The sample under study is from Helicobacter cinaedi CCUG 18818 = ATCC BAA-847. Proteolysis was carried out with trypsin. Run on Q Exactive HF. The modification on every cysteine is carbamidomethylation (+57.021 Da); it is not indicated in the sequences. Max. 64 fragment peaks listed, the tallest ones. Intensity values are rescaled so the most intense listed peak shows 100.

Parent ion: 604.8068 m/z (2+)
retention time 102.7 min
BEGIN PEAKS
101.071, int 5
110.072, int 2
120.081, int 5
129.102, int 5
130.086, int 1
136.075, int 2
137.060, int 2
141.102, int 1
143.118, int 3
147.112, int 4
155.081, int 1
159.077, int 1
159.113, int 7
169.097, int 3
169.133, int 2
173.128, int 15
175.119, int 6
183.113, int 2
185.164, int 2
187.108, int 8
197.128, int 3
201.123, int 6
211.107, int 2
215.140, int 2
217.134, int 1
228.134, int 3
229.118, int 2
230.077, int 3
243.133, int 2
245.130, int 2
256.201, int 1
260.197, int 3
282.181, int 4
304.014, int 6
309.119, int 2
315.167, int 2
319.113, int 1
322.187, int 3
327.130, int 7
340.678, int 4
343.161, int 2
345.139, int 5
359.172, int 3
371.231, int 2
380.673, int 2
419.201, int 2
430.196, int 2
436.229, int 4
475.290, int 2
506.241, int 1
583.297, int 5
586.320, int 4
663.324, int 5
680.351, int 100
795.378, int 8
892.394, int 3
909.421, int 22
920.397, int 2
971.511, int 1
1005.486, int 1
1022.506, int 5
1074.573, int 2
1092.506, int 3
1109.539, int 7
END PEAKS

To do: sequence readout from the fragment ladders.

Neutral precursor mass: 1207.599 Da, from m/z 604.8068 at charge 2+.

y series | from C-terminus | start H2O + H+ (19.018):
y1 175.119: +156.101 = R
y2 322.187: +147.068 = F
y3 436.229: +114.042 = N
y4 583.297: +147.068 = F
y5 680.351: +97.054 = P
y6 795.378: +115.027 = D
y7 909.421: +114.043 = N
y8 1022.506: +113.085 = L/I
y9 1109.539: +87.033 = S
From the final y ion to the full peptide (MH+): 99.07 = V

Spectrum assigned to VSINDPFNFR (calc. 1207.599 Da). These steps cannot tell L from I.

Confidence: secure, 99%
Peak assignments:
120.08: Imm-F
159.11: a2
169.10: b2-H2O
173.13: int. SI-CO
175.12: y1
183.11: int. SI-H2O
187.11: b2
201.12: int. SI
217.13: int. PF-CO
228.13: int. IN
230.08: int. ND
245.13: int. PF
282.18: b3-H2O
315.17: int. SIN
322.19: y2
327.13: int. NDP
340.68: y5++
343.16: int. IND
359.17: int. PFN
419.20: y3-NH3
430.20: int. SIND
436.23: y3
506.24: int. PFNF
583.30: y4
663.32: y5-NH3
680.35: y5
795.38: y6
892.39: y7-NH3
909.42: y7
1005.49: y8-NH3
1022.51: y8
1092.51: y9-NH3
1109.54: y9